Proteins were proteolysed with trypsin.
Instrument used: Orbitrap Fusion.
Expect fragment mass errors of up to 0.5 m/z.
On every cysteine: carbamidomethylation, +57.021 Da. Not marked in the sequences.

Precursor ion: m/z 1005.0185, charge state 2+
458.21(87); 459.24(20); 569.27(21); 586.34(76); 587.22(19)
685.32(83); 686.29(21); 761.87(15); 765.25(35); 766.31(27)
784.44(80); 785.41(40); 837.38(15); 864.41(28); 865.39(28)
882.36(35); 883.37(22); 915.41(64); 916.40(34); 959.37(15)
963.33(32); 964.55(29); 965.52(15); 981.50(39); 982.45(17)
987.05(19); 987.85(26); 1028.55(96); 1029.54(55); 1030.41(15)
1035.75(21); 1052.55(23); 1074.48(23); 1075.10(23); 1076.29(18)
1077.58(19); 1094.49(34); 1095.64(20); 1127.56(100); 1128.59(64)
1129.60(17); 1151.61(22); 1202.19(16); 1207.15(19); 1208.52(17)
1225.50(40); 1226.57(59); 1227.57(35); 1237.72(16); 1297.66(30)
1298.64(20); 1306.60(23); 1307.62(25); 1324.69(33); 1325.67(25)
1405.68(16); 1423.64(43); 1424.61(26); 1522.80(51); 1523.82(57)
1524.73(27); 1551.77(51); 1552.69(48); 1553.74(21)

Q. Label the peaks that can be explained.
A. y4 458.21 | y5 +Q 586.34 | y6 +V 685.32 | y7 +V 784.44 | y8 +M 915.41 | y9 +L 1028.55 | y10 +V 1127.56 | y11 +V 1226.57 | y12 +A 1297.66 | y14 +PQ 1522.80 | y14^2 761.87 | b8 882.36 | b9 +V 981.50 | b10 +L 1094.49 | b11 +M 1225.50 | b12 +V 1324.69 | b13 +V 1423.64 | b14 +Q 1551.77 | y5-17 569.27 | b7-18 765.25 | b8-18 864.41 | b10-17 1077.58 | b11-17 1208.52 | b12-18 1306.60 | b12-17 1307.62 | b13-18 1405.68 | y4 M+1 459.24 | y5 M+1 587.22 | y6 M+1 686.29 | y7 M+1 785.41 | b8 M+1 883.37 | y8 M+1 916.40 | b9 M+1 982.45 | y9 M+1 1029.54 | b10 M+1 1095.64 | y10 M+1 1128.59 | y11 M+1 1227.57 | y12 M+1 1298.64 | b12 M+1 1325.67 | b13 M+1 1424.61 | b14 M+1 1552.69

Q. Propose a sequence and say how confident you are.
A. EWGNPQAVVLMVVQPGER (prob. 99%)